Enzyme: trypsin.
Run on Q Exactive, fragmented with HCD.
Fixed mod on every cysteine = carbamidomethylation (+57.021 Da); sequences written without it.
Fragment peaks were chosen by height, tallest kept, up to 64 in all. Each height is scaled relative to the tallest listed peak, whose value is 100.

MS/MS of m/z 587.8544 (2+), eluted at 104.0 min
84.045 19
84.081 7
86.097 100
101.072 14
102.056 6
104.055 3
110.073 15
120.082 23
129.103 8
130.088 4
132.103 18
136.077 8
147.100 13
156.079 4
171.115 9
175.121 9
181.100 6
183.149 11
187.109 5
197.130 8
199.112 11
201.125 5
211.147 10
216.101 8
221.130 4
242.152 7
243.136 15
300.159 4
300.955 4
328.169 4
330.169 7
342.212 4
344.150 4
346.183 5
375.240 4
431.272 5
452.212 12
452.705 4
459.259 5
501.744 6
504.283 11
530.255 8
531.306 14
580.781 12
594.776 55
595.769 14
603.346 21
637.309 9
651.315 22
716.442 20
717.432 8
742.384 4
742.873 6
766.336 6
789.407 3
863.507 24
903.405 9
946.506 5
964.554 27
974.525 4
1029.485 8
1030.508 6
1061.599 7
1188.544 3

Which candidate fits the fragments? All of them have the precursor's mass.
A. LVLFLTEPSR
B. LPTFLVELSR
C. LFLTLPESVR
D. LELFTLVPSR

Choice B (LPTFLVELSR). Matched b and y ions: 3 for A, 11 for B, 3 for C and 5 for D.

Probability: 0.99
Fragment assignments: y1 at 175.121, y3 at 375.240, y4 at 504.283, y5 at 603.346, y6 at 716.442, y7 at 863.507, y8 at 964.554, y9 at 1061.599, y9 2+ at 531.306, b2 at 211.147, b4 at 459.259, a2 at 183.149, a4 at 431.272, int. PTF-H2O at 328.169, int. ELS at 330.169, int. PTF at 346.183, immonium E-H2O at 84.045, immonium L/I at 86.097, immonium E at 102.056, immonium F at 120.082